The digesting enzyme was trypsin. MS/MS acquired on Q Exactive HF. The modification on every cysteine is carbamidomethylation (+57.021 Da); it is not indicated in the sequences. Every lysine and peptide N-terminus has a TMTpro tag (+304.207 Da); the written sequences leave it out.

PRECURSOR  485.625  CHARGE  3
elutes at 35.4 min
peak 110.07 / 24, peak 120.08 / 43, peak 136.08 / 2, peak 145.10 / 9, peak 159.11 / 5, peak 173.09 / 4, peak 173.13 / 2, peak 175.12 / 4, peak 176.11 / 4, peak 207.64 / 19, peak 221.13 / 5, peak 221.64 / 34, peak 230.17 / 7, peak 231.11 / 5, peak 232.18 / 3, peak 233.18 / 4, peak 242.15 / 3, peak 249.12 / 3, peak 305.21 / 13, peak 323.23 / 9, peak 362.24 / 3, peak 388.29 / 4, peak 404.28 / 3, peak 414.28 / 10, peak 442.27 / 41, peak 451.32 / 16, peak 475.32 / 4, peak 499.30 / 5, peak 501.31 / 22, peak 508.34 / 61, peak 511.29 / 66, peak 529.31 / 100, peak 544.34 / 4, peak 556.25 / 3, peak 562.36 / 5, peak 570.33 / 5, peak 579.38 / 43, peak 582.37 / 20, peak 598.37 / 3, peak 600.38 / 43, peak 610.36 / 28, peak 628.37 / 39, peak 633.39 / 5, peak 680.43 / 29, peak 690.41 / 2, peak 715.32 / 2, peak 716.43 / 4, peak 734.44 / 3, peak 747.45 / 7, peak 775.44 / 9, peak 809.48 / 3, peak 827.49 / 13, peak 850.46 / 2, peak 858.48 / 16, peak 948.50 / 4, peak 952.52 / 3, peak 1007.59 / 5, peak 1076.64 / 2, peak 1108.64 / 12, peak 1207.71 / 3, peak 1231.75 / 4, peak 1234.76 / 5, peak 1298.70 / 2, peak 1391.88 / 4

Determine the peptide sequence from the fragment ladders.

Precursor at m/z 485.625 and 3+, hence neutral mass 1453.853 Da.

The y ladder begins at 19.018 (water plus a proton) and is read from the C-terminus:
y1 451.32: +432.30 = K(+304.21)
y2 508.34: +57.02 = G
y3 579.38: +71.04 = A
y4 680.43: +101.05 = T
y5 827.49: +147.06 = F
Interval from the last y ion to the full peptide (MH+): 627.37 = a gap, left open

b series, read from the N-terminus, beginning at a proton (1.007):
b1 442.27: +441.26 = H with the terminal +304.21
b2 529.31: +87.04 = S
b3 628.37: +99.06 = V
b4 775.44: +147.07 = F

The peptide comes out as HSVFTAGK, calculated mass 1453.854 Da.

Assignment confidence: 0.99
Identified fragments:
451.32	y1
508.34	y2
579.38	y3
680.43	y4
827.49	y5
442.27	b1
221.64	b1++
529.31	b2
628.37	b3
775.44	b4
562.36	y3-NH3
809.48	y5-H2O
511.29	b2-H2O
610.36	b3-H2O
858.48	b5-H2O
414.28	a1
501.31	a2
600.38	a3
747.45	a4
145.10	int. TA-CO
173.09	int. TA
221.13	int. FT-CO
231.11	int. FT-H2O
249.12	int. FT
110.07	Imm-H
120.08	Imm-F
305.21	cleaved tag